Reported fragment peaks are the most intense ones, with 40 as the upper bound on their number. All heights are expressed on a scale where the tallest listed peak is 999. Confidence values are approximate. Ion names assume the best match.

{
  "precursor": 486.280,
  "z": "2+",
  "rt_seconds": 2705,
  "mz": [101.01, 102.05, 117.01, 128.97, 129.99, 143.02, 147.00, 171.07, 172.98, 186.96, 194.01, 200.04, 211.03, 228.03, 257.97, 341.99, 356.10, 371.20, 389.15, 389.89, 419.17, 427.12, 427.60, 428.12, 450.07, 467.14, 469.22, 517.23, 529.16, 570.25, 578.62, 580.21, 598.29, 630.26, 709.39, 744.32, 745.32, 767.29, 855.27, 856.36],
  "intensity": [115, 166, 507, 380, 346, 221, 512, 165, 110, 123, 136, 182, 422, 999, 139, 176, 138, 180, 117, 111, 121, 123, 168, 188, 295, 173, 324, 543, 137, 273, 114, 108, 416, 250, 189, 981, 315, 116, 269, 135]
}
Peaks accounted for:
  147.00 y1
  389.15 y3
  517.23 y4
  630.26 y5
  744.32 y6
  228.03 b2
  341.99 b3
  128.97 y1-H2O
  257.97 y2-H2O
  371.20 y3-H2O
  211.03 b2-NH3
  200.04 a2
  745.32 y6 13C
Proposed peptides:
1) VQNIKLEQ (very high, 99%)
Share of listed intensity explained: 50%
Protein match: Probable extra-cytoplasmic solute receptor (H16_A0592, Q0KE31)
Observed mass: 970.545 Da
Residues whose order the peaks leave open: V1-Q2, L6-E7

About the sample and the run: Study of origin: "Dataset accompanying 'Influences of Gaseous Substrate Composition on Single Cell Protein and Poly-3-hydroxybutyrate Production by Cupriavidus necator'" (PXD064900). Species sampled: Cupriavidus necator H16. Cell lysis and trypsin digestion by pressure cycling; nanoLC 240 min on Ultimate 3000 with Orbitrap Fusion Lumos, data-dependent OT-IT acquisition; label-free quantification in Proteome Discoverer. Sample conditions: strain: H16 (ATCC 17699); material: cell pellet; medium: defined minimal medium DSM 55 modified. The sample was digested using trypsin. Acquisition instrument: Orbitrap Fusion Lumos. Fragment tolerance: 0.5 m/z.